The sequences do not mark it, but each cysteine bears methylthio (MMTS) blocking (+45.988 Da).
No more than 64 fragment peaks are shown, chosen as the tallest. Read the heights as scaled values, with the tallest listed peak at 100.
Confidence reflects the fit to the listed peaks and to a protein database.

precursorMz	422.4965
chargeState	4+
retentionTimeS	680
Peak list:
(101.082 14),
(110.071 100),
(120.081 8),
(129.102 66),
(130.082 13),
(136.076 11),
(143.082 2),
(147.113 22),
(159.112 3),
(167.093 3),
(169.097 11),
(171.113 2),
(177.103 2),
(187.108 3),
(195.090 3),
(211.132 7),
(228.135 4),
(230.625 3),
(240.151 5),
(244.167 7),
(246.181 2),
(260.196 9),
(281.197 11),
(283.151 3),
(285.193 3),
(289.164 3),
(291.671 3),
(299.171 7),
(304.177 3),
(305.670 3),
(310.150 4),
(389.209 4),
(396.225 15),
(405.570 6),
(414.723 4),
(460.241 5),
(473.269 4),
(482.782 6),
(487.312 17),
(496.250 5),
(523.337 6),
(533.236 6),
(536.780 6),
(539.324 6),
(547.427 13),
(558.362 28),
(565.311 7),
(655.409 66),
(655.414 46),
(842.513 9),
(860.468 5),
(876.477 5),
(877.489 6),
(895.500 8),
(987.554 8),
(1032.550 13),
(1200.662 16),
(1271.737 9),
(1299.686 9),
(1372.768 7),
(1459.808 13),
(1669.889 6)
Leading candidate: KVSTGHLATHPAVQLK, 0.99
Modified residues: none | Molecular formula: C75H127N23O21 | Calculated monoisotopic mass: 1685.9577 Da | Mass error: -0.5 ppm | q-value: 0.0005 | Protein: Vitellogenin-like (AOXY_G13922, A0AAD8G1Q3) | Precursor neutral mass: 1685.957 Da | Specificity: one end was not made by the enzyme | Stretches of unproven order: K1-V2, A8-T9, V13-Q14
Fragment ions:
ion	m/z
imm H	110.07
y1-H2O	129.10
y1	147.11
VS-CO internal	159.11
PA internal	169.10
AV internal	171.11
VS internal	187.11
b5-H2O^2	228.14
y4^2	244.17
y2	260.20
b9^3	299.17
b6^2	305.67
ATH internal	310.15
PAVQ internal	396.23
y11^3	405.57
b5	473.27
y9^2	482.78
y10^2	539.32
y5	558.36
b11^2	565.31
y6	655.41
b9-H2O	877.49
b9	895.50
b10	1032.55
b12	1200.66
y12	1271.74
y13	1372.77
y14	1459.81

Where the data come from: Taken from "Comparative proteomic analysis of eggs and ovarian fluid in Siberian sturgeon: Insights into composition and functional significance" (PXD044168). Derived from Acipenser baerii. Protein cleavage by trypsin. The instrument used was Orbitrap Exploris 480.